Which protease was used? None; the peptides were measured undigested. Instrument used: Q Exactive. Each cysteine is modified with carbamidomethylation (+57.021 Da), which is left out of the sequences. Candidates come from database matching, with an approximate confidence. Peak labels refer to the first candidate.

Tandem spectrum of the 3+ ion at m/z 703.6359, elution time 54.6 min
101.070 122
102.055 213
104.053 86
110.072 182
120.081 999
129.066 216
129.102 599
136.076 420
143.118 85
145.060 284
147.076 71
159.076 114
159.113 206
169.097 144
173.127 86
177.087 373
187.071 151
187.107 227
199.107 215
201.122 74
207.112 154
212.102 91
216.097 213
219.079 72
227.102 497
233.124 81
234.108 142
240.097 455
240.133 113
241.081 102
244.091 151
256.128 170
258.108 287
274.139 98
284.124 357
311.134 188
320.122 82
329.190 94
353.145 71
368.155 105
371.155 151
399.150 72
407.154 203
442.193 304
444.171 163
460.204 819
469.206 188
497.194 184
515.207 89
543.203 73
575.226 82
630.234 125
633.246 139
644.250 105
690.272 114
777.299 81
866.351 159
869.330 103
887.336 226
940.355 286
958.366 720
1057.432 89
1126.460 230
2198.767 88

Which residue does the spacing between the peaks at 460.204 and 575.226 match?
It works out to 115.022, which fits aspartate (D) (residue mass 115.027).

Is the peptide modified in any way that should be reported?
No modification to report.

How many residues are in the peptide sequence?
21 residues.

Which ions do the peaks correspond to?
ion	m/z
y_2	177.09
y_3	234.11
y_5	460.20
y_6	575.23
y_9	866.35
b_2	258.11
b_5	515.21
b_6	644.25
b_8	887.34
b_9	958.37
b_10	1057.43
y_2-H2O	159.08
y_3-H2O	216.10
y_5-H2O	442.19
b_2-H2O	240.10
b_2-NH3	241.08
b_3-H2O	311.13
b_4-H2O	368.16
b_5-H2O	497.19
b_8-H2O	869.33
b_9-H2O	940.36
b_11-H2O	1126.46
a_1	102.06
internal AG	129.07
internal GS	145.06
internal VS-CO	159.11
internal VS-H2O	169.10
internal GE	187.07
internal VS	187.11
internal PE-CO	199.11
internal PE	227.10
internal DQ	244.09
internal SVS-H2O	256.13
internal SVS	274.14
internal PEG	284.12
internal FGD	320.12
internal PEGS	371.16
internal GDPE	399.15
internal SFGD	407.15
internal EDQA	444.17
immonium Q	101.07
immonium F	120.08

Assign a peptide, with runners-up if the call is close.
EQAGEEDQAVSVSFGDPEGSA
Confidence: confident

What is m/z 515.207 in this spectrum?
m/z 515.207 is assigned as b_5, that is, the first 5 residues (EQAGE), charge 1+.

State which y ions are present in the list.
y2, y3, y5, y6 and y9.

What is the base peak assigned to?
The annotation at m/z 120.081 is immonium F, which stands for the immonium ion of phenylalanine.

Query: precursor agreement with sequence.
Referenced to the computed m/z of 703.6345, the error is +1.9 ppm.